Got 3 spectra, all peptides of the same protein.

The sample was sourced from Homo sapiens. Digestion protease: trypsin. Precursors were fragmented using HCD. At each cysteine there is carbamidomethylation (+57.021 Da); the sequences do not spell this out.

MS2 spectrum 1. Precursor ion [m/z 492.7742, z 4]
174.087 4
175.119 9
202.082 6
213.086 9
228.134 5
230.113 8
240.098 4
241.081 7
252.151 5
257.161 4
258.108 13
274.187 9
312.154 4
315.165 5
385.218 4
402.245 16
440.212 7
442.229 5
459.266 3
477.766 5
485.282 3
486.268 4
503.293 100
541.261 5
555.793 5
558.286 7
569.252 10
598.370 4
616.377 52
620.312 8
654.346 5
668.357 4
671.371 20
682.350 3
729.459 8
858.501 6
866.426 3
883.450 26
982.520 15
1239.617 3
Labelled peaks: 175.119: y1, 274.187: y2, 402.245: y3, 503.293: y4, 252.151: y4²⁺, 616.377: y5, 729.459: y6, 858.501: y7, 202.082: b2, 315.165: b3, 558.286: b5, 671.371: b6, 883.450: b8, 442.229: b8²⁺, 982.520: b9, 555.793: b10²⁺, 1239.617: b11, 620.312: b11²⁺, 257.161: y2-NH3, 385.218: y3-NH3, 485.282: y4-H2O, 486.268: y4-NH3, 598.370: y5-H2O, 541.261: b5-NH3, 654.346: b6-NH3, 866.426: b8-NH3, 174.087: a2, 213.086: int PD, 228.134: int VQ, 230.113: int TQ, 240.098: int QE-H2O, 258.108: int QE, 312.154: int PDV, 440.212: int PDVQ, 569.252: int PDVQE
Interpretation: NSLKDLPDVQELITQVR
Confidence: very strong, 99%

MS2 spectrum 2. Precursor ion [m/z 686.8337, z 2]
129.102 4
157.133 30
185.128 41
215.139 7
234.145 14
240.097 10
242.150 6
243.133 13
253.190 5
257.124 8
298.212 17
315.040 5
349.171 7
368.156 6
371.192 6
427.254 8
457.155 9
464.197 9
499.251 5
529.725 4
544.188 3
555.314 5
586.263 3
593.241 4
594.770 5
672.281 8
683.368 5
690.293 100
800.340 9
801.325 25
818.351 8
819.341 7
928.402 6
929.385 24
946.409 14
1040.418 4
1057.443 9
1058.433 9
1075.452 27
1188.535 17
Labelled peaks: 234.145: y2, 349.171: y3, 464.197: y4, 593.241: y5, 690.293: y6, 818.351: y7, 946.409: y8, 1075.452: y9, 1188.535: y10, 594.770: y10²⁺, 185.128: b2, 298.212: b3, 427.254: b4, 555.314: b5, 683.368: b6, 129.102: y1-H2O, 672.281: y6-H2O, 800.340: y7-H2O, 801.325: y7-NH3, 928.402: y8-H2O, 929.385: y8-NH3, 1057.443: y9-H2O, 1058.433: y9-NH3, 586.263: y10-NH3²⁺, 157.133: a2, 215.139: int LQ[+0.9840]-CO, 243.133: int LQ[+0.9840], 257.124: int QQ, 371.192: int LQ[+0.9840]Q, 457.155: int PEDD, 499.251: int LQ[+0.9840]QQ, 544.188: int PEDDS
Interpretation: ALLQ[+0.9840]QQPEDDSK
Confidence: very strong, 99%

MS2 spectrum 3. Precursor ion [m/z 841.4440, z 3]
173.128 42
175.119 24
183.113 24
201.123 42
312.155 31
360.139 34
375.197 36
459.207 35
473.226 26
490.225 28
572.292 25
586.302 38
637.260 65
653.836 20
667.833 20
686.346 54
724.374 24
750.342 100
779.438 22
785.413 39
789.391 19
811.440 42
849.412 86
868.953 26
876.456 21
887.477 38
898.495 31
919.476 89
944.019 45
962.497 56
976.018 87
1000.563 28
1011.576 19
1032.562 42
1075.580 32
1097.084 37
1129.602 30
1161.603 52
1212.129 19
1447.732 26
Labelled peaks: 175.119: y1, 375.197: y3, 490.225: y4, 637.260: y5, 750.342: y6, 849.412: y7, 962.497: y8, 1075.580: y9, 811.440: y13²⁺, 868.953: y14²⁺, 919.476: y15²⁺, 976.018: y16²⁺, 1032.562: y17²⁺, 1097.084: y18²⁺, 1161.603: y19²⁺, 1212.129: y20²⁺, 201.123: b2, 459.207: b4, 572.292: b5, 586.302: b10²⁺, 667.833: b11²⁺, 1447.732: b12, 724.374: b12²⁺, 686.346: y6-CH4SO, 785.413: y7-CH4SO, 898.495: y8-CH4SO, 1011.576: y9-CH4SO, 779.438: y13-CH4SO²⁺, 887.477: y15-CH4SO²⁺, 944.019: y16-CH4SO²⁺, 1000.563: y17-CH4SO²⁺, 1129.602: y19-CH4SO²⁺, 183.113: b2-H2O, 312.155: b3-H2O, 173.128: a2, 360.139: int TEE, 473.226: int TEEL
Interpretation: VTEELLTDNRYLLLVLM[+15.9949]DAER
Confidence: very strong, 99%

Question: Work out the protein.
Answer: Signal recognition particle subunit SRP68 (SRP68, Q9UHB9).

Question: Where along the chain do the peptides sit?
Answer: VTEELLTDNRYLLLVLMDAER (113-133), ALLQQQPEDDSK (405-416), NSLKDLPDVQELITQVR (505-521).

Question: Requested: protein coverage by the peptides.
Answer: The peptides include 50 of the 627 residues of the protein (8%).